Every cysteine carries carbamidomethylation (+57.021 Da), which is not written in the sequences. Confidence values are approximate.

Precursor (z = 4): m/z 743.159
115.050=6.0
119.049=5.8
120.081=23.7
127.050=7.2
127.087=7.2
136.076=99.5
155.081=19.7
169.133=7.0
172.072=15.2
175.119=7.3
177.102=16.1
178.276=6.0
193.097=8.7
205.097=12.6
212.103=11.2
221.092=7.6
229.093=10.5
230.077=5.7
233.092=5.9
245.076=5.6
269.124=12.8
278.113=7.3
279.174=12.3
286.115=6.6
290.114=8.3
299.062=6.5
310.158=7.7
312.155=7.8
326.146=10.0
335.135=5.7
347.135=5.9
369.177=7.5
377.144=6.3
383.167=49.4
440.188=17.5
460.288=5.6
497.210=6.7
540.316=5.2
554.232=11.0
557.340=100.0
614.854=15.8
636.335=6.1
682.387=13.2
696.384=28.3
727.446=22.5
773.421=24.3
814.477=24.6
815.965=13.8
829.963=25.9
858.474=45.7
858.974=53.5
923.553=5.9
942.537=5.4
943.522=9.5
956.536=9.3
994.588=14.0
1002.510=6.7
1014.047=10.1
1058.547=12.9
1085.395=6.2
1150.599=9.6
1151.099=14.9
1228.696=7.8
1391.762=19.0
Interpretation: RVTVIK[Biotin]APHYPGIGPVDESGIPTAIR, 0.85
Mods: biotinylation on K6 | Elemental formula: C134H217N37O37S | Calculated mass: 2968.5957 Da | Share of listed intensity explained: 66% | Bond coverage: 15 of 25 | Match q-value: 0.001 | Precursor neutral mass: 2968.607 Da
Peak annotations: 120.081 (b(2)-NH3^2+), 127.087 (PG-CO internal), 136.076 (imm Y), 155.081 (PG internal), 175.119 (y(1)), 245.076 (DE internal), 279.174 (y(5)^2+), 312.155 (PVD internal), 369.177 (GPVD internal), 460.288 (y(4)), 540.316 (y(5)-NH3), 557.340 (y(5)), 614.854 (b(9)^2+), 696.384 (b(10)^2+), 727.446 (y(7)), 773.421 (b(12)^2+), 814.477 (y(8)), 829.963 (b(13)^2+), 858.474 (b(14)^2+), 858.974 (b(14)^2+ 13C), 923.553 (b(6)), 943.522 (y(9)), 956.536 (b(16)^2+), 994.588 (b(7)), 1014.047 (b(17)^2+), 1058.547 (y(10)), 1150.599 (b(20)^2+), 1151.099 (b(20)^2+ 13C), 1228.696 (b(9)), 1391.762 (b(10))

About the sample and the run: The sample material stems from Mus musculus. Nuclei isolated, lysed in urea, trypsin digested, biotinylated peptides enriched with anti-biotin antibody (BioSITe), C18 desalted; nanoLC-MS/MS on Orbitrap Fusion Lumos, 95 min gradient, HCD. Proteins were digested with trypsin. Note that fragmentation was by HCD.